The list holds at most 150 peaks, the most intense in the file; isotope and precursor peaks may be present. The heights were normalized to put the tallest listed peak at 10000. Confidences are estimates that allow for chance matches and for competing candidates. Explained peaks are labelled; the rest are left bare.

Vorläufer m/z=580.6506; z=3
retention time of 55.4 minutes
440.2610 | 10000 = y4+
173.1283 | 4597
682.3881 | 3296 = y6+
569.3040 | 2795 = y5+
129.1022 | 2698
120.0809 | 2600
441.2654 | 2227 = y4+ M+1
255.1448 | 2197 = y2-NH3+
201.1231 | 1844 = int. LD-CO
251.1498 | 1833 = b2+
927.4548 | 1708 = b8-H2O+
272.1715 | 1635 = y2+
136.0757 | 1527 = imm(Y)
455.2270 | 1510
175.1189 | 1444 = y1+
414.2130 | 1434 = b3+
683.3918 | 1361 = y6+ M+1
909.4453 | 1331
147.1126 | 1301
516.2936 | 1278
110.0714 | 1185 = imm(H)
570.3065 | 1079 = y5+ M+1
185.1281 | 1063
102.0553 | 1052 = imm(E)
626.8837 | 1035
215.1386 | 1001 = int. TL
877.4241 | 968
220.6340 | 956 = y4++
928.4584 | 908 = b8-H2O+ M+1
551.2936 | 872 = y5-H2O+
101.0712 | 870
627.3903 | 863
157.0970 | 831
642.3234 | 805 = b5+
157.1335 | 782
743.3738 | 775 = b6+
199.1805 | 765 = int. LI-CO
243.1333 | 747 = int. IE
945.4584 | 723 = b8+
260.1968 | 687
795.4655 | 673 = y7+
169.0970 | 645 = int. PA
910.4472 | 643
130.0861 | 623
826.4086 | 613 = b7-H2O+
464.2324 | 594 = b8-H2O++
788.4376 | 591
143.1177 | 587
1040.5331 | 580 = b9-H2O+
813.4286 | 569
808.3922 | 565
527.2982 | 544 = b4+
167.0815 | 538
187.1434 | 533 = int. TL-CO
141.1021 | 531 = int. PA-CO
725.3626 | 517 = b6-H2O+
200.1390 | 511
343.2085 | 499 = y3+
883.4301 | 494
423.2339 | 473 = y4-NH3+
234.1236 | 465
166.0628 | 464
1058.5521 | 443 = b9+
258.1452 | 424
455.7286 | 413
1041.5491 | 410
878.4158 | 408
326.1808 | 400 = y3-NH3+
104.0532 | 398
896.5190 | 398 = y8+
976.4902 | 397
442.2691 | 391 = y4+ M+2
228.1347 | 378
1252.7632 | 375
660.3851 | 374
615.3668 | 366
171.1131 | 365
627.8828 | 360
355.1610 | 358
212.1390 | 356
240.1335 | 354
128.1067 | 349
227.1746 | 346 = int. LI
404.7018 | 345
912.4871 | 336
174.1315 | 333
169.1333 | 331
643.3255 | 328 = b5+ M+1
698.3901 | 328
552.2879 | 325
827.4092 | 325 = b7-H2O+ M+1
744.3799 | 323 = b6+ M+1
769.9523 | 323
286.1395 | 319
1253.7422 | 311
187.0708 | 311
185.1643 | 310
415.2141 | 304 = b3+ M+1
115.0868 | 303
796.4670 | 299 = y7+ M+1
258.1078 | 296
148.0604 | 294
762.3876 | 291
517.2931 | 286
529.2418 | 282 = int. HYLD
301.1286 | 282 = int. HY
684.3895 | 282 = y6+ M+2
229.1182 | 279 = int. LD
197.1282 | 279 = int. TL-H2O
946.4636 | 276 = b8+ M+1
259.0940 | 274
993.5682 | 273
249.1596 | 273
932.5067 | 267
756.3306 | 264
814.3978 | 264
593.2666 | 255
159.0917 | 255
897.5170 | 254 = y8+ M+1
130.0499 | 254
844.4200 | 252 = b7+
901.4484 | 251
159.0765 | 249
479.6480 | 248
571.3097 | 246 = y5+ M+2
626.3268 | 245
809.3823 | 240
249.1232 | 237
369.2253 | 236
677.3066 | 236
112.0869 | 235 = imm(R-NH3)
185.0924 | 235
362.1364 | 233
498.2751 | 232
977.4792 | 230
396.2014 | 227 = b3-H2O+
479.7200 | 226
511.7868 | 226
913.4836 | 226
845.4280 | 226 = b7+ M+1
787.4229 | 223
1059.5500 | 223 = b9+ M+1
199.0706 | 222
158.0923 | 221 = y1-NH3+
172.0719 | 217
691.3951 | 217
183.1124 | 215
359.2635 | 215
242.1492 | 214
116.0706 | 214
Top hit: IHYLDTTTLIEPAPR, 99%
Modified residues: none | Explained intensity: 55% | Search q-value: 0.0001 | Protein match: Crk-like protein (CRKL, P46109) | Residues: 90-104 | Species: Homo sapiens | Residues the ladder does not order: I1-H2

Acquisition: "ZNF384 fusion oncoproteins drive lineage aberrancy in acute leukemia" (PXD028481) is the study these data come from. The sample originates from Homo sapiens. Conditions of this sample: extract: RIME chromatin immunoprecipitation. The peptides result from digestion with trypsin. Acquisition: HCD on Q Exactive.